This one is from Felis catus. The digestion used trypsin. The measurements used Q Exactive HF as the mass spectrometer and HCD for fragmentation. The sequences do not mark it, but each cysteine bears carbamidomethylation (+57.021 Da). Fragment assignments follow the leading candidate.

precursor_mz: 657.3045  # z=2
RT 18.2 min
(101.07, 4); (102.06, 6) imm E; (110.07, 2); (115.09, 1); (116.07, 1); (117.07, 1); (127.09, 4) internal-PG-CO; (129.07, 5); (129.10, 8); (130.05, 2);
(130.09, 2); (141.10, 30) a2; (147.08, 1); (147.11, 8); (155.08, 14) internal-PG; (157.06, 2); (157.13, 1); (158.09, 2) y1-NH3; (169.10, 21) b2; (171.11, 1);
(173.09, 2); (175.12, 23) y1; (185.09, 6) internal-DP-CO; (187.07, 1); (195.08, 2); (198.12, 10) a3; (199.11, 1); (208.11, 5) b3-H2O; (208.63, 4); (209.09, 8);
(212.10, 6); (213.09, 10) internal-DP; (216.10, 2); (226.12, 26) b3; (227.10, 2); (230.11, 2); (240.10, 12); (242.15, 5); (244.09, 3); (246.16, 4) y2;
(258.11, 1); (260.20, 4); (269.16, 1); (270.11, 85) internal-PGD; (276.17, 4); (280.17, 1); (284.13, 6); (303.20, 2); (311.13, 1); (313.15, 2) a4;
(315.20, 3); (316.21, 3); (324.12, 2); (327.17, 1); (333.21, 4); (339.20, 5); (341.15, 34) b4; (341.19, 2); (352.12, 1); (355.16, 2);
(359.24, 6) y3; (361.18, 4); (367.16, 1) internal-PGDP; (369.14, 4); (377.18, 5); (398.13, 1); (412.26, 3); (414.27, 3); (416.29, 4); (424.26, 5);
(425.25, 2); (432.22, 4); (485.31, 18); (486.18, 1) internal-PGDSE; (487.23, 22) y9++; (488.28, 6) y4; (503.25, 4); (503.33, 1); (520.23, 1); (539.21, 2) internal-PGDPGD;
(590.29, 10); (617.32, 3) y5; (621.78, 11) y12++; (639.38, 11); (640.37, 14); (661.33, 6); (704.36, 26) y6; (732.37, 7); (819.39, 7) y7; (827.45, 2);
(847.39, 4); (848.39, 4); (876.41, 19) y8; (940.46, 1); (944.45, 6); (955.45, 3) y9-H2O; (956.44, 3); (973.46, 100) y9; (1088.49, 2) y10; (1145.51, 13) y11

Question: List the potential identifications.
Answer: APGDPGDSEELAR - secure

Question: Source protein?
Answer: DUF4706 domain-containing protein (C1orf198, A0ABI7XSE3), residues 84 to 96.